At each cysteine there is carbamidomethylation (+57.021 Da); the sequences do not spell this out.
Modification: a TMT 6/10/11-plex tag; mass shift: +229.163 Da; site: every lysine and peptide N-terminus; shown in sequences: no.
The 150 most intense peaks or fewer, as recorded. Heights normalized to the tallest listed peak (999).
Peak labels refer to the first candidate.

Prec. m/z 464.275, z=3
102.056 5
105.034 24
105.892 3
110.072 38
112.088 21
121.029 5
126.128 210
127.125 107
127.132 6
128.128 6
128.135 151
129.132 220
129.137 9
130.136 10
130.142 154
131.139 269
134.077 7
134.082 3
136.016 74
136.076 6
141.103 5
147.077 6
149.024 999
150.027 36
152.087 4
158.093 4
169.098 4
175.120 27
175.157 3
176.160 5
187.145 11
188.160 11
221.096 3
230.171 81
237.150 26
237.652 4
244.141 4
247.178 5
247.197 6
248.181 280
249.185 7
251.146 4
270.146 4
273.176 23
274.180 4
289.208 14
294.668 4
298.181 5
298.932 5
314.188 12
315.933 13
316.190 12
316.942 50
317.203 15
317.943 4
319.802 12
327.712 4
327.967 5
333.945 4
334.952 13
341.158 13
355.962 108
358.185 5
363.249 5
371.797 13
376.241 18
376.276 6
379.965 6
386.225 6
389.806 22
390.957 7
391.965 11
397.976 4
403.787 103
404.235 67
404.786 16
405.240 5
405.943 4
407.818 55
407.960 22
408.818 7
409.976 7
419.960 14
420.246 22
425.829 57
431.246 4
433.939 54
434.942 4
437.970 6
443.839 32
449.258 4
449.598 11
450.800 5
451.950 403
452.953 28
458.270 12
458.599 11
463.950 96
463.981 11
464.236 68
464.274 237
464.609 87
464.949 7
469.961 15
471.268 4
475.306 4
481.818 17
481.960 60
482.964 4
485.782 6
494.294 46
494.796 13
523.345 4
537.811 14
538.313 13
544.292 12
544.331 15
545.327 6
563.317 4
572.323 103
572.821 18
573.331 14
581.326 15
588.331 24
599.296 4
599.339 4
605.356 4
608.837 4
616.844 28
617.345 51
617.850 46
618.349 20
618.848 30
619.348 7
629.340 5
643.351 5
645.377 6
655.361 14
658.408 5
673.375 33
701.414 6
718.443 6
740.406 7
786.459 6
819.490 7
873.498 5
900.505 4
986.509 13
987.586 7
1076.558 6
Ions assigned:
- R-NH3 immonium, 112.088
- reporter, 126.128
- reporter, 127.125
- reporter, 127.132
- reporter, 128.128
- reporter, 128.135
- reporter, 129.132
- reporter, 129.137
- reporter, 130.136
- reporter, 130.142
- reporter, 131.139
- y1-NH3+, 158.093
- y1+, 175.120
- tag ion, 230.171
- a1+, 289.208
- b1+, 317.203
- a2+, 376.241
- b2-H2O+, 386.225
- b2+, 404.235
- b2+ isotope, 405.240
- parent-H2O+++, 458.270
- parent-NH3+++, 458.599
- parent+++, 464.274
- parent+++ isotope, 464.609
- y7-NH3++, 485.782
- y7++, 494.294
- y7++ isotope, 494.796
- y8++, 537.811
- y8++ isotope, 538.313
- a4+, 544.331
- b4+, 572.323
- b4+ isotope, 573.331
- a5+, 645.377
- b5-H2O+, 655.361
- b5+, 673.375
- y4-NH3+, 701.414
- y4+, 718.443
- y5+, 819.490
- y6-NH3+, 873.498
- y7+, 987.586
ID: SSPATADKR - high
Theoretical neutral mass: 1389.7982 Da; Intensity explained: 37%; Backbone bonds with an ion: 5 of 8; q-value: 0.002; Residues the ladder does not order: P3-A4, A6-K8

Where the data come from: The peptides result from digestion with trypsin. The mass spectrometer was Q Exactive HF.